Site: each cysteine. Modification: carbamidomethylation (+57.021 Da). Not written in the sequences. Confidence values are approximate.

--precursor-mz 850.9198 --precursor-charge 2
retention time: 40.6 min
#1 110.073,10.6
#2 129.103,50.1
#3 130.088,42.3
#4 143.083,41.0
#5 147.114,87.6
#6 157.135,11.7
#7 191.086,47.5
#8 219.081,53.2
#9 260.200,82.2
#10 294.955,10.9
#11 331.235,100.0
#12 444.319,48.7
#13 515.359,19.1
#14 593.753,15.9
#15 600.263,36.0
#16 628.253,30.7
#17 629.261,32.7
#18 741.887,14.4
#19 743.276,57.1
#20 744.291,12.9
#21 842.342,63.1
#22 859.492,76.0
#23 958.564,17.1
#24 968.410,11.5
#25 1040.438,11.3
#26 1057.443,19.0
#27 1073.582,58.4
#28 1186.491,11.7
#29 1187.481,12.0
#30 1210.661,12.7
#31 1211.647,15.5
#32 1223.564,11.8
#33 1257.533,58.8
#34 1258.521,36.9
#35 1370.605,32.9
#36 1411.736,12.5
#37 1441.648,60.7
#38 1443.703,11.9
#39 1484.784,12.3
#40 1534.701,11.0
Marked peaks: 110.073: immonium H, 129.103: y(1)-H2O, 130.088: y(1)-NH3, 147.114: y(1), 191.086: a(2), 219.081: b(2), 260.200: y(2), 331.235: y(3), 444.319: y(4), 515.359: y(5), 593.753: b(12)++, 600.263: a(7), 628.253: b(7), 629.261: b(13)++, 741.887: y(15)++, 743.276: b(8), 842.342: b(9), 859.492: y(8), 958.564: y(9), 1057.443: b(11), 1073.582: y(10), 1186.491: b(12), 1210.661: y(11), 1257.533: b(13), 1370.605: b(14), 1411.736: y(14), 1441.648: b(15)
Top candidate: SMAGSGHN(+0.98)VSQEALAIK [0.99]
Formula: C70H117N21O26S | Mass error: +3.0 ppm | Cleavages seen: 12 of 16 | Measured neutral mass: 1699.825 Da | Residues the ladder does not order: S1-M2, G4-G6, S10-Q11

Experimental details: The sample is from Homo sapiens. The enzyme used for digestion was trypsin. Ions fragmented via HCD.